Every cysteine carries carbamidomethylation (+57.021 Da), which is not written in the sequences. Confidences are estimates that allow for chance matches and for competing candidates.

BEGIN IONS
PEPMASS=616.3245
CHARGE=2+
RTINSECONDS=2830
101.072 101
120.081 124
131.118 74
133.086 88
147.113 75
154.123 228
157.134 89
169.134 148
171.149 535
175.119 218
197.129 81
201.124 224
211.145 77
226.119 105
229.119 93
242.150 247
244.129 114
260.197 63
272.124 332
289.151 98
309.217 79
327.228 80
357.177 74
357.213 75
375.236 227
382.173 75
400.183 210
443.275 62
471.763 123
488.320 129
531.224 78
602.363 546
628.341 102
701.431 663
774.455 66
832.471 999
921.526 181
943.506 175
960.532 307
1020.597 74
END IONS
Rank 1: (+43.01)-DLQMVNISLR
How sure: 85%
Other contenders: none close
Modifications: carbamylation on the N-terminus
Molecular formula: C51H90N16O17S
Calculated mass: 1230.6391 Da
Precursor error: -3.7 ppm
Matched intensity: 64%
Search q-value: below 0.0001
Species: Mus musculus
Measured neutral mass: 1230.634 Da
Order not shown by the fragments: D1-L2, S8-L9
What each peak is: Imm-Q = 101.072, y1 = 175.119, internal IS = 201.124, internal LQ = 242.150, a2 = 244.129, b2 = 272.124, y3 = 375.236, b3-18 = 382.173, b3 = 400.183, y8-18^2 = 471.763, y4 = 488.320, b4 = 531.224, y5 = 602.363, y6 = 701.431, y7 = 832.471, y8-17 = 943.506, y8 = 960.532

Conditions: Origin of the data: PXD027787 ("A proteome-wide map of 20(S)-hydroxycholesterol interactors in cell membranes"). Derived from Mus musculus. Recorded for this sample: strain: NIH3T3; material: cell lysate; extract: biotinylated 20(S)-hydroxycholesterol probe pulldown. Digestion was done with trypsin. Fragmented by HCD.